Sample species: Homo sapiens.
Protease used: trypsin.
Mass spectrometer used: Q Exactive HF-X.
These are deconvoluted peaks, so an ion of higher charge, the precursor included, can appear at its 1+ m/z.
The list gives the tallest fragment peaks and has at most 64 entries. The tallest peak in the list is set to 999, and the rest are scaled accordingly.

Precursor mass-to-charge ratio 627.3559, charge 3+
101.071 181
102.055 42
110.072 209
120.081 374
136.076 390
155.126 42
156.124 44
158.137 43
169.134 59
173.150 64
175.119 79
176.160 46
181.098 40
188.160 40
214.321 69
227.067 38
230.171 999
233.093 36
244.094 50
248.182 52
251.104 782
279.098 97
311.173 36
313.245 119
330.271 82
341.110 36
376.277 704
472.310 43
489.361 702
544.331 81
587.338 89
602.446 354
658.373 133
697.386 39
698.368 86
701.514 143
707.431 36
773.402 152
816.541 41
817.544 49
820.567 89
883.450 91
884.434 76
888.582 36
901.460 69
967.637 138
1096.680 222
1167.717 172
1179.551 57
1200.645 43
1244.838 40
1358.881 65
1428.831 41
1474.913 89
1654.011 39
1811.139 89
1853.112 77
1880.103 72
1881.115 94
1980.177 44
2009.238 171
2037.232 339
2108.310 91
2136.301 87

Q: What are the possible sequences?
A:
- DYQDNK(+229.16)ADVILK(+229.16) - 99%

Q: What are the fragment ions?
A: 376.277 y1 +K(+229.16), 489.361 y2 +L, 602.446 y3 +I, 701.514 y4 +V, 816.541 y5 +D, 1244.838 y7 +K(+229.16)A, 1358.881 y8 +N, 279.098 b2 +DY, 1179.551 b8, 251.104 a2, 544.331 int(K(+229.16)AD), 587.338 int(DNK(+229.16)), 658.373 int(DNK(+229.16)A), 101.071 imm(Q), 136.076 imm(Y), 230.171 intact tag